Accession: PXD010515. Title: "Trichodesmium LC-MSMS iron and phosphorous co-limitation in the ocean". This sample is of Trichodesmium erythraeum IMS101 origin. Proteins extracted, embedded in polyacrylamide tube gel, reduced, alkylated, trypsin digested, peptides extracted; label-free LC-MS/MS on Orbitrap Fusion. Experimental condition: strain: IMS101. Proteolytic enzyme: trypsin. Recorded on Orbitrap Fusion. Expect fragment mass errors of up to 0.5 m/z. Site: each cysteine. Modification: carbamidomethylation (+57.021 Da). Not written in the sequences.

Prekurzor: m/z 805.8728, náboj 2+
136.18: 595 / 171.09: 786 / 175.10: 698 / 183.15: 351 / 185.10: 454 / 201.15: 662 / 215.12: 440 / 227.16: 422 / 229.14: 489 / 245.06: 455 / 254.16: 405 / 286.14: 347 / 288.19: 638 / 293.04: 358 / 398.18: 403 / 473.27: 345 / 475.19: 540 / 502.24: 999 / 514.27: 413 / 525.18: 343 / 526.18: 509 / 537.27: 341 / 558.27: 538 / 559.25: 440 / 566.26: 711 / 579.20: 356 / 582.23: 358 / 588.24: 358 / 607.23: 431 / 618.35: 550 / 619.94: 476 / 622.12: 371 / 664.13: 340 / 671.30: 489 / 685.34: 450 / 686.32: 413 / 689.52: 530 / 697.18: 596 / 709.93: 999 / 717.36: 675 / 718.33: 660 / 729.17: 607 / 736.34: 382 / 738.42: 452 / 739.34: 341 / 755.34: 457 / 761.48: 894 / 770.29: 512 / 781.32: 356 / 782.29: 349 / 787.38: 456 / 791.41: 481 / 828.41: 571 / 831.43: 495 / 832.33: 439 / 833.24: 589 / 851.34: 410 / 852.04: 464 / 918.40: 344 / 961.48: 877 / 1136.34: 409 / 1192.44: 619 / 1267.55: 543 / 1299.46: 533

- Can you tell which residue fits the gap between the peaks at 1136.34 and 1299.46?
  With a residue mass of 163.06, tyrosine (Y) matches the gap of 163.12.

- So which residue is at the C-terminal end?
  Arginine, i.e. R.

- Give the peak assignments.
  175.10 [y(1)] | 288.19 [y(2)] | 718.33 [y(6)] | 833.24 [y(7)] | 1136.34 [y(10)] | 1299.46 [y(11)] | 755.34 [y(13)++] | 475.19 [b(4)] | 588.24 [b(5)-H2O] | 171.09 [a(2)] | 136.18 [imm Y]

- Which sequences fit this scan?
  TPIYMTADAEDDLR, 99%

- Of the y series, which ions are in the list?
  y1, y2, y6, y7, y10, y11 and y13.

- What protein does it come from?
  DNA-directed RNA polymerase subunit beta (rpoB, Q110H1), residues 468 to 481.

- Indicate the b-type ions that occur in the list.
  b4.